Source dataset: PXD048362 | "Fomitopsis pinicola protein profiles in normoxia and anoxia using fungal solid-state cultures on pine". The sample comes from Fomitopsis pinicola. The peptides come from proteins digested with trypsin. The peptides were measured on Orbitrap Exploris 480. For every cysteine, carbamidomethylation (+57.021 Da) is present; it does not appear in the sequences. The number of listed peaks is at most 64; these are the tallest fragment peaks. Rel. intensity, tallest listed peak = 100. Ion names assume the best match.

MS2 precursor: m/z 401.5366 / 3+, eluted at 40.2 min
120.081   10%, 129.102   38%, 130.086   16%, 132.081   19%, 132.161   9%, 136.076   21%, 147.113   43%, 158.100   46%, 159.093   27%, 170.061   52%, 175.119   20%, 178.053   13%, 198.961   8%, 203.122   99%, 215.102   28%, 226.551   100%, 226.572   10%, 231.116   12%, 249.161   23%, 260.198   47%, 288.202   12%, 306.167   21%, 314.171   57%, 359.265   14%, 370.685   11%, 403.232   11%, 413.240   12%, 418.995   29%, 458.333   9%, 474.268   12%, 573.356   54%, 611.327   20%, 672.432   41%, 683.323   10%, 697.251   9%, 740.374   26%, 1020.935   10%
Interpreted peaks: 136.076: immonium Y, 159.093: immonium W, 175.119: y1, 288.202: y2, 306.167: y5^2+, 370.685: y6^2+, 474.268: y4, 611.327: y5, 740.374: y6
Peptide call: WYIEHGELR [very strong]
Modifications: none
Elemental formula: C56H79N15O15
Monoisotopic mass: 1201.5880 Da
Intensity explained: 17%
Observed mass: 1201.588 Da
Order taken from the database: W1-I3, G6-E7